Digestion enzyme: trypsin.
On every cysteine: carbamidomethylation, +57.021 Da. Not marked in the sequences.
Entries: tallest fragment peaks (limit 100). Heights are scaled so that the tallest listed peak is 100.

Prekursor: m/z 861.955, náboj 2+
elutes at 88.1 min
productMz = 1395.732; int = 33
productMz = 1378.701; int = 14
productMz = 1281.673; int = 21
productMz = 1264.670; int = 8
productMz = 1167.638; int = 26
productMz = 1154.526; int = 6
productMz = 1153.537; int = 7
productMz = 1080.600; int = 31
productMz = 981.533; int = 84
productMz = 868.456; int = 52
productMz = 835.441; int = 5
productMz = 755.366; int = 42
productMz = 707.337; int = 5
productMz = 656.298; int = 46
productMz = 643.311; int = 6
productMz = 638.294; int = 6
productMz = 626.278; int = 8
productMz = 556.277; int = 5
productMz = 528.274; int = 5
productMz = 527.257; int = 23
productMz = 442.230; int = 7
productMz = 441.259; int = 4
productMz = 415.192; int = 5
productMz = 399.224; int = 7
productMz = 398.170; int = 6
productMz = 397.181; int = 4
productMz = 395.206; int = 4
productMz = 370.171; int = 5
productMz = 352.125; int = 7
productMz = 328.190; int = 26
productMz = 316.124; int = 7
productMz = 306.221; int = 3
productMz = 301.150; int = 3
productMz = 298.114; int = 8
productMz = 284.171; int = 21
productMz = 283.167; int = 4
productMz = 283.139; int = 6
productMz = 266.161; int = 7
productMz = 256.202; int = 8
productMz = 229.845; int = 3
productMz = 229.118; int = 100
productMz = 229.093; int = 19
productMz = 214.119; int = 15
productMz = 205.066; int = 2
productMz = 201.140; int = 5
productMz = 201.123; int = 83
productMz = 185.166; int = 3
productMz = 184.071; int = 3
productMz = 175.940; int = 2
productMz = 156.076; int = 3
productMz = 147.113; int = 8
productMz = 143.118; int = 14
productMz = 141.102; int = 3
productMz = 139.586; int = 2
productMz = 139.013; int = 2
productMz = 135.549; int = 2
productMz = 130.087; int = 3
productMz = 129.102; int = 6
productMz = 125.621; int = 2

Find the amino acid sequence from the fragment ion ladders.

Precursor at m/z 861.955 and 2+, hence neutral mass 1721.895 Da.

The y series goes from the C-terminus, and its starting value is water plus a proton (19.018):
y1 147.113: +128.095 = K
y2 284.171: +137.058 = H
y4 527.257: +243.086 = a gap that may be D + Q, or E + N, or G + W (this step gives no order)
y5 656.298: +129.041 = E
y6 755.366: +99.068 = V
y7 868.456: +113.090 = L/I
y8 981.533: +113.077 = L/I
y9 1080.600: +99.067 = V
y10 1167.638: +87.038 = S
y11 1281.673: +114.035 = N
y12 1395.732: +114.059 = N
Delta (MH+ - last y): 327.17 = residues not identified by this step

Reading from the N-terminal end, the b series starts at a proton (1.007):
b2 229.118: +228.111 = a gap that may be D + L/I, or E + V, or M + P (this step gives no order)
b3 328.190: +99.072 = V
b4 442.230: +114.040 = N
b5 556.277: +114.047 = N
b6 643.311: +87.034 = S

From these steps alone: <gap 228.111>VNNSVLLVE<gap 243.086>HK. L is written for L/I.

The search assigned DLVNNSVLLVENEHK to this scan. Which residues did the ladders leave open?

DL accounts for the 228.111 gap (calc. 228.111).
NE accounts for the 243.086 gap (calc. 243.086).
The peptide's calculated mass is 1721.895 Da.

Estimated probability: 0.99
Fragment annotation: 129.102: y1-H2O+, 130.087: y1-NH3+, 147.113: y1+, 201.123: a2+, 214.119: int. VN, 229.093: int. NN, 229.118: b2+, 266.161: y2-H2O+, 283.139: int. NSV-H2O, 284.171: y2+, 298.114: int. NNS-H2O, 301.150: int. NSV, 316.124: int. NNS, 328.190: b3+, 395.206: y3-H2O+, 415.192: int. VNNS, 442.230: b4+, 527.257: y4+, 528.274: a5+, 556.277: b5+, 626.278: b6-NH3+, 638.294: y5-H2O+, 643.311: b6+, 656.298: y5+, 755.366: y6+, 868.456: y7+, 981.533: y8+, 1080.600: y9+, 1167.638: y10+, 1264.670: y11-NH3+, 1281.673: y11+, 1378.701: y12-NH3+, 1395.732: y12+